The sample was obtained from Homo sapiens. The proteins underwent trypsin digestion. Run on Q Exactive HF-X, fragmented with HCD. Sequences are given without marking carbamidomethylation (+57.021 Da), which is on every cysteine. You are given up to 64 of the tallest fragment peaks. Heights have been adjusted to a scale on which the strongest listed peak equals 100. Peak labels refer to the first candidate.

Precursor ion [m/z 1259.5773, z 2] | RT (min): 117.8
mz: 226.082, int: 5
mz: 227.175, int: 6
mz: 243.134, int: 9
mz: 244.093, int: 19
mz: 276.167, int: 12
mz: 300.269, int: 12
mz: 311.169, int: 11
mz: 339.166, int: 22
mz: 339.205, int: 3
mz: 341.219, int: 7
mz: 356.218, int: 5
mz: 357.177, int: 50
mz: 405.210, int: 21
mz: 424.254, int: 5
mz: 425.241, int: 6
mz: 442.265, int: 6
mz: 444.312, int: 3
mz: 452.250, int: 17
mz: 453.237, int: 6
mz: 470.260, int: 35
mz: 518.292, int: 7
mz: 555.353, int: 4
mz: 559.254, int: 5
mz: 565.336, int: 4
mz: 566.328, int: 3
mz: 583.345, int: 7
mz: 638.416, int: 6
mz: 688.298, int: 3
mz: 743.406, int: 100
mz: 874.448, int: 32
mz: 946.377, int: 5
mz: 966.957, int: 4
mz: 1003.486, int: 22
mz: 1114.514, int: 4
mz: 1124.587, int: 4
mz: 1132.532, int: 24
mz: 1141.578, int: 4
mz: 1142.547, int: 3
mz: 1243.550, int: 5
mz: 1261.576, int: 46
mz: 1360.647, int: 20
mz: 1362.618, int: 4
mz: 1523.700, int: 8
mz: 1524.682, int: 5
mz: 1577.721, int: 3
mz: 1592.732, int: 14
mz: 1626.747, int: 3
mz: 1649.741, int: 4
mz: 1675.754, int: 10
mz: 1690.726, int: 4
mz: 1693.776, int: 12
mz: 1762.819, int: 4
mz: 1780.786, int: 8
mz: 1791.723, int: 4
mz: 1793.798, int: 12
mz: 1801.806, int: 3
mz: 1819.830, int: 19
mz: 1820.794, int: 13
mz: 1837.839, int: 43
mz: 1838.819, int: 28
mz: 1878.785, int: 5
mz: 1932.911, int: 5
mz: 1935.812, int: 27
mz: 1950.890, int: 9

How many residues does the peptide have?
21 residues.

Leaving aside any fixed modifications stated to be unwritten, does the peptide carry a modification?
Yes, it is modified: phosphorylation on S9.

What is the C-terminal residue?
Arginine, R.

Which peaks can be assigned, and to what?
y6: 743.41
b3: 357.18
y10: 1261.58
y16-H3PO4: 1837.84
b4: 470.26
y7: 874.45
y16: 1935.81
y9: 1132.53
y8: 1003.49
b3-H2O: 339.17
y3: 405.21
y11: 1360.65
b2: 244.09
b4-H2O: 452.25
y13-H3PO4: 1592.73
y14-H3PO4: 1693.78
y2: 276.17
int IE: 243.13
y17-H3PO4: 1950.89
y15-H3PO4: 1780.79
y12: 1523.70
y4: 518.29
int NLL: 341.22
b5: 583.35
a4: 442.27
int LL: 227.18
b4-NH3: 453.24
b2-H2O: 226.08
y10-H2O: 1243.55
y15: 1878.79
y13: 1690.73
a5: 555.35
y9-H2O: 1114.51
b5-H2O: 565.34
int PQI: 339.21

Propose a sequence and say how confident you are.
ENLLIGSTS[+79.9663]YVEEEMPQIETR
Reliability: very strong

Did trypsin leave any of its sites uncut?
None present.

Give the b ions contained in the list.
b2, b3, b4 and b5.